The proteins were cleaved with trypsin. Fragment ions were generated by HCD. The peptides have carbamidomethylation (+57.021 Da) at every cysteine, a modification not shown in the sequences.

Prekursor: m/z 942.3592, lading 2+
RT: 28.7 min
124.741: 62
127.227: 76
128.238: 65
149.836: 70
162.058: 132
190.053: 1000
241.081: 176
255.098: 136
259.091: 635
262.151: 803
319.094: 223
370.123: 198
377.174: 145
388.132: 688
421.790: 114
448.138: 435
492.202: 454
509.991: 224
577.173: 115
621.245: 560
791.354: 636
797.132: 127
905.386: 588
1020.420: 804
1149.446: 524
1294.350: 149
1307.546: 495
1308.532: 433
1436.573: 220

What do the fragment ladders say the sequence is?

The 2+ precursor ion, m/z 942.3592, has neutral mass 1882.704 Da.

y ladder from the C-terminus, baseline water + proton = 19.018:
y2 262.151: +243.133 = maybe D + K, or R + S; order not shown
y3 377.174: +115.023 = D
y4 492.202: +115.028 = D
y5 621.245: +129.043 = E
y7 791.354: +170.109 = maybe A + V, or G + L/I; order not shown
y8 905.386: +114.032 = N
y9 1020.420: +115.034 = D
y10 1149.446: +129.026 = E
y 1436.573: +287.127 = maybe M + R, or T + W; order not shown
The last y ion falls 447.14 short of MH+, which corresponds to unidentified residues

b series read N-terminus first; origin at a proton (1.007):
b1 190.053: +189.046 = M(+15.99) with the terminal +42.01
b2 319.094: +129.041 = E
b3 448.138: +129.044 = E
b4 577.173: +129.035 = E

Joining the ladders at b 577.173 and y 1149.446: 158.10 = unidentified residues

These steps get as far as [Acetyl]-M[Oxidation]EEE[158.10 Da]EDN[170.109 Da]EDD[243.133 Da], leaving the gaps open.

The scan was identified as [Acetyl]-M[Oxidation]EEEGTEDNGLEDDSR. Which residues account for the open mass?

158.10 Da is GT, whose residues add up to 158.069.
170.109 Da is GL, whose residues add up to 170.106.
243.133 Da is SR, whose residues add up to 243.133.
The peptide's calculated mass is 1882.701 Da.

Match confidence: secure, 99%
Fragment matches: 190.053 (b(1)); 1020.420 (y(9)); 262.151 (y(2)); 388.132 (internal-EEE); 791.354 (y(7)); 259.091 (internal-EE); 905.386 (y(8)); 621.245 (y(5)); 1149.446 (y(10)); 1307.546 (y(12)); 492.202 (y(4)); 448.138 (b(3)); 319.094 (b(2)); 1436.573 (y(13)); 370.123 (internal-EEE-H2O); 241.081 (internal-EE-H2O); 377.174 (y(3)); 255.098 (b(2)-CH4SO); 162.058 (a(1)); 577.173 (b(4))